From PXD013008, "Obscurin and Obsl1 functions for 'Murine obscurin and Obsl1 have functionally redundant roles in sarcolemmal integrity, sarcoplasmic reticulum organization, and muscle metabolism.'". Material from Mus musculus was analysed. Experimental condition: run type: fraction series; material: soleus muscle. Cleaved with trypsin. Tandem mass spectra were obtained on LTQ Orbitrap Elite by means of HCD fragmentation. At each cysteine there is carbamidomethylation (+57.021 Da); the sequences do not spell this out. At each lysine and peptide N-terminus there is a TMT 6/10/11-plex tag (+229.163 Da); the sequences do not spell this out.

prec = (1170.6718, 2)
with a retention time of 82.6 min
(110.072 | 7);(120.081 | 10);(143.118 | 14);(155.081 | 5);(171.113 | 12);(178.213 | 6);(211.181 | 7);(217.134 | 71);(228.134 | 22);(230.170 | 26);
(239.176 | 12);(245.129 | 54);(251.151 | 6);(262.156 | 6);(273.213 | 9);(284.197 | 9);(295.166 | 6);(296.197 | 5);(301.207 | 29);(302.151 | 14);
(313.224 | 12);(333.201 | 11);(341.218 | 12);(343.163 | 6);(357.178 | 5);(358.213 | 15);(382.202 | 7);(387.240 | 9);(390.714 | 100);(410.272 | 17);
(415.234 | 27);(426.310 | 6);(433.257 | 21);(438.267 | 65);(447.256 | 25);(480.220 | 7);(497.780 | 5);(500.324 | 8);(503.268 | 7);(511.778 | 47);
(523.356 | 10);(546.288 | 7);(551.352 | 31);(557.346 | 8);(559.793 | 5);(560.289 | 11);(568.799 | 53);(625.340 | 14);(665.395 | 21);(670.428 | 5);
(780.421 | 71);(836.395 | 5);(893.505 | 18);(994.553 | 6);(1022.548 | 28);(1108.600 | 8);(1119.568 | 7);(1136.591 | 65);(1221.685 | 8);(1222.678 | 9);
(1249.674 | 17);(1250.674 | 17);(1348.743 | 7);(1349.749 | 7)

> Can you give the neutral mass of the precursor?
From (m/z − 1.00728) × 2 we get 2339.329 Da.

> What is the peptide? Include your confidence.
AHLNDLENIVPFLGIGLLY, 90%

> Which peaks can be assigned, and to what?
mz,ion
110.072,immonium H
120.081,immonium F
228.134,int GIG
230.170,intact tag
273.213,a1
284.197,int LGI
295.166,y2
301.207,b1
341.218,int LGIG
343.163,int LND
357.178,int LEN
358.213,int PFL
410.272,a2
415.234,int PFLG
438.267,b2
480.220,int HLND
523.356,a3
551.352,b3
625.340,b9++
665.395,b4
780.421,b5
893.505,b6
994.553,a7
1022.548,b7
1108.600,a8
1119.568,b8-NH3
1136.591,b8
1221.685,a9
1222.678,a9 iso1
1249.674,b9
1250.674,b9 iso1
1348.743,b10
1349.749,b10 iso1

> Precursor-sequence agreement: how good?
+8.5 ppm, based on a calculated m/z of 1170.6619.